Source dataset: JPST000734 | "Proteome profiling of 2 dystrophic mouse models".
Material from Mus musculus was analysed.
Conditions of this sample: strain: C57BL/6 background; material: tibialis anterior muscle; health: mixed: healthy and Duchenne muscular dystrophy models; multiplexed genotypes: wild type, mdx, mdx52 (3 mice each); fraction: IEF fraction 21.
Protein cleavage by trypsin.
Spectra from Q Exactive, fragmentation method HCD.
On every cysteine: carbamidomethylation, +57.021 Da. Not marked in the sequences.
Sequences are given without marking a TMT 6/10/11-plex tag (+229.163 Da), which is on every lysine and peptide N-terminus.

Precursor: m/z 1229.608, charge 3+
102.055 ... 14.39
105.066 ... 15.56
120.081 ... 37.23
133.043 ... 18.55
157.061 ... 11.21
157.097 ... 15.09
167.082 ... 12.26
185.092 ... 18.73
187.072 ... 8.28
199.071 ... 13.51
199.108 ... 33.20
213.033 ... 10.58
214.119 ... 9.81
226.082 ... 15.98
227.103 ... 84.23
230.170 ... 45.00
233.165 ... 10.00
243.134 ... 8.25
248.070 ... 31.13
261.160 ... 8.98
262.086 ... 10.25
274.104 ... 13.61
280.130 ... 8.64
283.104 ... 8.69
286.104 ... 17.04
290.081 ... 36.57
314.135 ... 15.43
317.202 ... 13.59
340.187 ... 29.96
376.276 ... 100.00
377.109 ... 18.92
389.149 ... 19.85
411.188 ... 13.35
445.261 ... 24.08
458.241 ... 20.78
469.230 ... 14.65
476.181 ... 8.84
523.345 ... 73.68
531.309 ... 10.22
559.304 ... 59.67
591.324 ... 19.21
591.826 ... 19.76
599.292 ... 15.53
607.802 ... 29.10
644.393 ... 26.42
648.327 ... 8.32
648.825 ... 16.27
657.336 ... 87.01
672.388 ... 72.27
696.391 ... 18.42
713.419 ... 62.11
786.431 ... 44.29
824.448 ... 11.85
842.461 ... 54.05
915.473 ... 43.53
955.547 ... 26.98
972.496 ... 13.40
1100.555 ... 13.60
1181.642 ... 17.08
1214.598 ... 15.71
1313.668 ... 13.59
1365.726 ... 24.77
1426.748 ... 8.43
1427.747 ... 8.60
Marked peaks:
ion	m/z
y1 +K	376.276
y2 +F	523.345
y3 +W[Trp->Kynurenin]	713.419
y4 +E	842.461
y5 +I	955.547
y7 +PE	1181.642
y7++	591.324
y9 +PS	1365.726
b1 +S	317.202
b2 +Q	445.261
b3 +N	559.304
b4 +I	672.388
b5 +N	786.431
b6 +E	915.473
b7 +G	972.496
b8 +Q	1100.555
b9 +N	1214.598
b10 +V	1313.668
b11 +L	1426.748
y3-NH3	696.391
y4-H2O	824.448
a3	531.309
a4	644.393
internal-PS-CO	157.097
internal-PS-H2O	167.082
internal-PS	185.092
internal-EG	187.072
internal-EP-CO	199.108
internal-NV	214.119
internal-EP	227.103
internal-LF-CO	233.165
internal-EI	243.134
internal-SC	248.070
internal-LF	261.160
internal-CE-CO	262.086
internal-SGE	274.104
internal-CE	290.081
internal-EPS	314.135
internal-PEI	340.187
internal-CEV	389.149
internal-EPSP	411.188
internal-PEIE	469.230
internal-SCEV	476.181
Imm-E	102.055
Imm-F	120.081
Imm-C(cam)	133.043
intact tag	230.170
y7++ M+1	591.826
b11 M+1	1427.747
Peptide: SQNINEGQNVLFSCEVSGEPSPEIEW[Trp->Kynurenin]FK (highly likely)
Calculated mass: 3685.7976 Da; Matched intensity: 82%; Backbone bonds with an ion: 18 of 27; Protein match: Titin (Ttn, A2ASS6); Organism: Mus musculus; Observed mass: 3685.802 Da; Order not shown by the fragments: F12-E19, P20-S21, P22-E23